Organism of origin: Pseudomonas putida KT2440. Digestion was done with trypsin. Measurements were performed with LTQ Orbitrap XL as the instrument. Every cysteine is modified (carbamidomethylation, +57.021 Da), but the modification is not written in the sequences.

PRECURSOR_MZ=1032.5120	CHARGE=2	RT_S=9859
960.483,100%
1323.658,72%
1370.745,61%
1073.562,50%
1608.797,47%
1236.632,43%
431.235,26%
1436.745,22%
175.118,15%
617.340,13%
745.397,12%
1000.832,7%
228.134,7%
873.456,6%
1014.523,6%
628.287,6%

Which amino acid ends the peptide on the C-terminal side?
R (arginine).

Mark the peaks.
y1 175.118, internal VQ 228.134, y3 431.235, y5 617.340, b6 628.287, y6 745.397, y7 873.456, y8 960.483, y9 1073.562, y10 1236.632, y11 1323.658, y12 1436.745, y14 1608.797

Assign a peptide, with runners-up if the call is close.
IDVQGDLSYISQQSVQQR, good, 90%

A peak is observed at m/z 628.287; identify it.
The peak at m/z 628.287 comes from b6, that is, the first 6 residues (IDVQGD), charge 1+.

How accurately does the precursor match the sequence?
The mass error is -9.2 ppm, as the calculated m/z is 1032.5214.

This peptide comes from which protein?
Cell division protein FtsQ (ftsQ, Q88N73), residues 78 to 95.

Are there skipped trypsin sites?
None.